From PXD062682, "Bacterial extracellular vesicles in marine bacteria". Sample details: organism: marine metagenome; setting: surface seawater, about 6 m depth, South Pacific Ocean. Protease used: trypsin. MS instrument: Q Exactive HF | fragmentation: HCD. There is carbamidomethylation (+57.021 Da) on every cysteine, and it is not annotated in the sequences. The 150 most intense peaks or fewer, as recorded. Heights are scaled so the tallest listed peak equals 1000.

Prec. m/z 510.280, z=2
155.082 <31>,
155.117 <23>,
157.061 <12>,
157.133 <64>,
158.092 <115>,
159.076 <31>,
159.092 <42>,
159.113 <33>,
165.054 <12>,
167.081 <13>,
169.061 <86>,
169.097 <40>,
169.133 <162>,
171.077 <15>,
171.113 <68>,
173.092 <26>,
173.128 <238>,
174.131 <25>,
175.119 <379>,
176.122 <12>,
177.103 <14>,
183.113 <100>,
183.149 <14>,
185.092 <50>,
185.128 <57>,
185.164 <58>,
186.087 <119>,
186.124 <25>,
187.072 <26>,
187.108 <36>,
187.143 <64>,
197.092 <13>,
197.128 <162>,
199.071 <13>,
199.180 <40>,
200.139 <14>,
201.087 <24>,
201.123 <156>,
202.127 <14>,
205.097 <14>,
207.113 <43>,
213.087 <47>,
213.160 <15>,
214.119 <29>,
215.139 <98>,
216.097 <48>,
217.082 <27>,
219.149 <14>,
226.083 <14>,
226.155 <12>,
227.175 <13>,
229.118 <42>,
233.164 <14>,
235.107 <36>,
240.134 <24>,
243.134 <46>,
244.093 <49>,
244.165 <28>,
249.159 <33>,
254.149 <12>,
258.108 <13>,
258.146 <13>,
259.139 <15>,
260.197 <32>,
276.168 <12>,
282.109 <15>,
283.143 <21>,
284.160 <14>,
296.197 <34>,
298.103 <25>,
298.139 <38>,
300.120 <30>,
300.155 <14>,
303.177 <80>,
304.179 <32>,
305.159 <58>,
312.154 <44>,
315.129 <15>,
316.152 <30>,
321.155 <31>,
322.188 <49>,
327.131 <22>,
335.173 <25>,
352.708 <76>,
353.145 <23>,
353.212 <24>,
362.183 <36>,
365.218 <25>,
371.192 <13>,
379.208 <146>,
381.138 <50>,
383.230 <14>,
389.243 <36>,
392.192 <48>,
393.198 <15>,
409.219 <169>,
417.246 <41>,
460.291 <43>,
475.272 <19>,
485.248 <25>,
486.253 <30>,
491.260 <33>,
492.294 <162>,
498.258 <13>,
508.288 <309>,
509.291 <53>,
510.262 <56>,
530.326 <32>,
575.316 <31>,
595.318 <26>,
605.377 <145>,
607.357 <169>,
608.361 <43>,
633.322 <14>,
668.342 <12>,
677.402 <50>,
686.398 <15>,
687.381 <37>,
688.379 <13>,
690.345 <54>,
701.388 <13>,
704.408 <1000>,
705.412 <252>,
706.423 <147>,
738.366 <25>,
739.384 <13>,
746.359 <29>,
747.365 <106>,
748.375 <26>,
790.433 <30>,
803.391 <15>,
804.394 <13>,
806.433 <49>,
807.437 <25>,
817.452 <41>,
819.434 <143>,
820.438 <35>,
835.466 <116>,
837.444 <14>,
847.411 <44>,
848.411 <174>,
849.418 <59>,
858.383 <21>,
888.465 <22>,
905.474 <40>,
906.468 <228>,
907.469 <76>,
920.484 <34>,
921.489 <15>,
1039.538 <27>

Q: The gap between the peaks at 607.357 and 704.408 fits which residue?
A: Difference 97.051, in line with proline (P) (residue mass 97.053).

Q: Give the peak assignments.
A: y1 (175.119); y2 (322.188); y3 (409.219); y4 (508.288); y5 (607.357); y6 (704.408); y6^2+ (352.708); y7 (819.434); y8 (906.468); b2 (201.123); b3 (316.152); y1-NH3 (158.092); y2-H2O (304.179); y2-NH3 (305.159); y3-NH3 (392.192); y4-NH3 (491.260); y6-H2O (686.398); y6-NH3 (687.381); y8-H2O (888.465); b2-H2O (183.113); b3-H2O (298.139); a2 (173.128); internal VS-CO (159.113); internal VS-H2O (169.097); internal PV-CO (169.133); internal DP-CO (185.092); internal VS (187.108); internal PV (197.128); internal SF-CO (207.113); internal DP (213.087); internal SF (235.107); internal SDP-H2O (282.109); internal PVV (296.197); internal SDP (300.120); internal DPV (312.154); internal PVVS (383.230); a2 iso1 (174.131); y1 iso1 (176.122); b2 iso1 (202.127); y6^2+ iso1 (353.212); y3-NH3 iso1 (393.198); y4 iso1 (509.291); y5 iso1 (608.361); y6-NH3 iso1 (688.379); y6 iso1 (705.412); y7 iso1 (820.438); y8 iso1 (907.469)

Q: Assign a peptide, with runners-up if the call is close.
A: ISDPVVSFR
How sure: almost certain, 99%

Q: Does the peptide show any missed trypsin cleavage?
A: None present.

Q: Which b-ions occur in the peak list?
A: b2 and b3.